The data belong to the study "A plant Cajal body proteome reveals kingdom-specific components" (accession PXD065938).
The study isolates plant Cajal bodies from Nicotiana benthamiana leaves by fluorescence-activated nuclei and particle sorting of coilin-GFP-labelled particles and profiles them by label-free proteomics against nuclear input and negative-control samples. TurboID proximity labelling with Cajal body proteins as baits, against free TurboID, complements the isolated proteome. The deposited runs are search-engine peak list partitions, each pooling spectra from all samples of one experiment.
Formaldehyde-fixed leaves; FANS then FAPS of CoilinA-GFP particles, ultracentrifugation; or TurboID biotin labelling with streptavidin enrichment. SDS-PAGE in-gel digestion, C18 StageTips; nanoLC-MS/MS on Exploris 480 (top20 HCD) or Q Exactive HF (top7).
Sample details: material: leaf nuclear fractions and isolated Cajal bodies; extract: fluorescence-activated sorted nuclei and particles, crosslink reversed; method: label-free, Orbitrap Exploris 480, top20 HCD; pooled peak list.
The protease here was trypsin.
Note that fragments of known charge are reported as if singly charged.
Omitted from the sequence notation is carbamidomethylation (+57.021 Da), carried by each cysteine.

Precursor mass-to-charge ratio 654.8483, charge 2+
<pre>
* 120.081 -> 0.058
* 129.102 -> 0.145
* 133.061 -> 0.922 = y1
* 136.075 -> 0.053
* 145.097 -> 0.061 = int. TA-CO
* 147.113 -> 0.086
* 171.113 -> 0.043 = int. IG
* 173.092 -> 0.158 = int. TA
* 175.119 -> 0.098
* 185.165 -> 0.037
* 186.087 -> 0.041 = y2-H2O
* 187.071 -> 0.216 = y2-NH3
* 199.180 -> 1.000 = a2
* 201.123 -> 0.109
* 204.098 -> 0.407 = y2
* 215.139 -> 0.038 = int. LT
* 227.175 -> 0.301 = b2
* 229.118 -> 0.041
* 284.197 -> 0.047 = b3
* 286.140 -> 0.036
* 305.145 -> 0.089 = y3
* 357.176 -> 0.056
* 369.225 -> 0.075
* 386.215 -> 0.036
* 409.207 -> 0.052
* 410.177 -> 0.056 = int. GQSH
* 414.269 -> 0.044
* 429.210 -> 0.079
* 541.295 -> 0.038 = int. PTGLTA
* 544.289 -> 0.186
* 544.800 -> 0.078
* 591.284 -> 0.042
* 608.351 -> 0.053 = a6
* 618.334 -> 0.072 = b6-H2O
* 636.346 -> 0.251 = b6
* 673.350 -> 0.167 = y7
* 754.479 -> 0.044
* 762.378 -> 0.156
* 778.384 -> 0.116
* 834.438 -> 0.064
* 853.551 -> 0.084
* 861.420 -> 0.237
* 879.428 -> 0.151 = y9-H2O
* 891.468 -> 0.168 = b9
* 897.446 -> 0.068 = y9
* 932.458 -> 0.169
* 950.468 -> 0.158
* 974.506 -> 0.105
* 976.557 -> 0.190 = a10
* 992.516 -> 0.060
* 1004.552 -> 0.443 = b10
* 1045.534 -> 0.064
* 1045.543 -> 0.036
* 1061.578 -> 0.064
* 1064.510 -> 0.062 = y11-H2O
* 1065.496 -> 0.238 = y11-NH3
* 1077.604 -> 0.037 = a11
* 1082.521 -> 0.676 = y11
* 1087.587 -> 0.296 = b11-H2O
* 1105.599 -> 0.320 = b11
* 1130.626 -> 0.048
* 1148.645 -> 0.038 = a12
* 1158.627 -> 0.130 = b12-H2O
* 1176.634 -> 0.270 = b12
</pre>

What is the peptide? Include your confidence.
LIGQSHPTGLTAN
Reliability: 0.99

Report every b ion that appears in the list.
b2, b3, b6, b9, b10, b11 and b12.